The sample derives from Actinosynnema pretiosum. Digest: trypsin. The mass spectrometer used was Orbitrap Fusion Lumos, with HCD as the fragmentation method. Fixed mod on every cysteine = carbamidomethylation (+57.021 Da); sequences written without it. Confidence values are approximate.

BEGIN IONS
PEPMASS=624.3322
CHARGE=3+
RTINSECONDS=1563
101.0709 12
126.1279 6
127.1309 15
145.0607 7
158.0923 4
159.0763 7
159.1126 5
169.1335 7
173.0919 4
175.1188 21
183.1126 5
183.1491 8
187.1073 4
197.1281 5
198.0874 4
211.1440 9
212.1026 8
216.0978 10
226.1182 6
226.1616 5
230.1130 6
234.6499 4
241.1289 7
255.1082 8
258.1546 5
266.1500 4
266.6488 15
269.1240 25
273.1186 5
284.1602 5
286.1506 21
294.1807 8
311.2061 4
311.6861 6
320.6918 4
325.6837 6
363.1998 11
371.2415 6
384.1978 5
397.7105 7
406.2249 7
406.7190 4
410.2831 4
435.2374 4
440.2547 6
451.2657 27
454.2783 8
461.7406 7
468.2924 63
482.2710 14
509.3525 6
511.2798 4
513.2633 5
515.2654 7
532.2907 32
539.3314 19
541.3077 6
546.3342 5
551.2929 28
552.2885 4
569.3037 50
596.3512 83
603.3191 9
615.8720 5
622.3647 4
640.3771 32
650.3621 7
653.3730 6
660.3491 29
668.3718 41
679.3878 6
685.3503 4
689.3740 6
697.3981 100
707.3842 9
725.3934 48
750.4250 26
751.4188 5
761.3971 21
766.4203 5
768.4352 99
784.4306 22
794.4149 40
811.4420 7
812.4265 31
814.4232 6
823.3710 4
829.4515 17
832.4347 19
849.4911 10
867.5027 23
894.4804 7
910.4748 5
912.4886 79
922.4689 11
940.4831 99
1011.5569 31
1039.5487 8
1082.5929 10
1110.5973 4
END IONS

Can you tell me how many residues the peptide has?
It has 18 residues.

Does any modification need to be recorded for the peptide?
Yes. Modification(s): oxidation on M17.

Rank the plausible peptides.
ERPVSVGSQVATGAPLM(+15.99)R (confidence 0.99)

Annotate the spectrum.
101.0709 [imm Q]; 145.0607 [int. GS]; 158.0923 [y1-NH3]; 159.0763 [int. TG]; 159.1126 [int. VS-CO]; 169.1335 [int. PV-CO]; 173.0919 [int. AT]; 175.1188 [y1]; 183.1491 [int. PL-CO]; 187.1073 [int. VS]; 197.1281 [int. PV]; 198.0874 [int. SQ-H2O]; 211.1440 [int. PL]; 212.1026 [int. ATG-H2O]; 216.0978 [int. SQ]; 226.1182 [int. GAP]; 230.1130 [int. ATG]; 234.6499 [y4-CH4SO^2]; 255.1082 [int. GSQ-H2O]; 258.1546 [a2]; 266.1500 [int. PVS-H2O]; 266.6488 [y4^2]; 269.1240 [b2-NH3]; 273.1186 [int. GSQ]; 284.1602 [int. PVS]; 286.1506 [b2]; 325.6837 [b6-H2O^2]; 363.1998 [b7^2]; 371.2415 [y3-CH4SO]; 397.7105 [b8-H2O^2]; 406.7190 [b8^2]; 435.2374 [y3]; 454.2783 [a4]; 461.7406 [b9-H2O^2]; 468.2924 [y4-CH4SO]; 482.2710 [b4]; 511.2798 [b10-H2O^2]; 515.2654 [y4-NH3]; 532.2907 [y4]; 539.3314 [y5-CH4SO]; 541.3077 [a5]; 551.2929 [b5-H2O]; 569.3037 [b5]; 596.3512 [y6-CH4SO]; 640.3771 [a6]; 650.3621 [b6-H2O]; 660.3491 [y6]; 668.3718 [b6]; 697.3981 [a7]; 707.3842 [b7-H2O]; 725.3934 [b7]; 761.3971 [y7]; 766.4203 [b16-H2O^2]; 768.4352 [y8-CH4SO]; 784.4306 [a8]; 794.4149 [b8-H2O]; 812.4265 [b8]; 814.4232 [y8-H2O]; 832.4347 [y8]; 867.5027 [y9-CH4SO]; 912.4886 [a9]; 922.4689 [b9-H2O]; 940.4831 [b9]; 1011.5569 [a10]; 1039.5487 [b10]; 1082.5929 [a11]; 1110.5973 [b11]

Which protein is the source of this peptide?
biotin carboxylase (KCV87_34620, A0AA45R489), residues 636 to 653.

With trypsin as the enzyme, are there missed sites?
No.

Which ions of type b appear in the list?
b2, b4, b5, b6, b7, b8, b9, b10 and b11.